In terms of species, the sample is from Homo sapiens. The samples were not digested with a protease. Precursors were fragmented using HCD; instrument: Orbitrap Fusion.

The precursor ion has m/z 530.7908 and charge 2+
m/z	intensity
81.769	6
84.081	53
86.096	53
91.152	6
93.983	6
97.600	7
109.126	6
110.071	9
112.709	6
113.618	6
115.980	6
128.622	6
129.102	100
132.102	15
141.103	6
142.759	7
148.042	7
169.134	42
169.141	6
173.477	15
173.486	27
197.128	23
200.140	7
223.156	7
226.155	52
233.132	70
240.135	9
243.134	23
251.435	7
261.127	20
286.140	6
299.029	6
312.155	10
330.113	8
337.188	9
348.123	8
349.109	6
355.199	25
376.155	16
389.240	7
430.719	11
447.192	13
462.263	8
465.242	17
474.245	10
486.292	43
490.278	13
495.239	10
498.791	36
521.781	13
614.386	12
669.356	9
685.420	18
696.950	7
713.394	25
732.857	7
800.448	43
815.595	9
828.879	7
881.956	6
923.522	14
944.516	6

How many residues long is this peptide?
It contains 9 residues.

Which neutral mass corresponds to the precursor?
The value is 1059.567 Da, the product of (m/z − 1.00728) and 2.

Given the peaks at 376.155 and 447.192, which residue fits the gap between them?
Delta = 71.037; match: alanine (A) (residue mass 71.037).

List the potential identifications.
M(ox)LDAKPKEI (confidence 0.99)

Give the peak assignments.
84.081: imm(K-NH3)
86.096: imm(L/I)
132.102: y1
197.128: b2-CH4SO
233.132: a2
243.134: y2-H2O
261.127: b2
312.155: b3-CH4SO
337.188: PKE-H2O internal
355.199: PKE internal
376.155: b3
389.240: y3
447.192: b4
465.242: b8²⁺
486.292: y4
498.791: precursor-CH4SO²⁺
521.781: precursor-H2O²⁺
614.386: y5
685.420: y6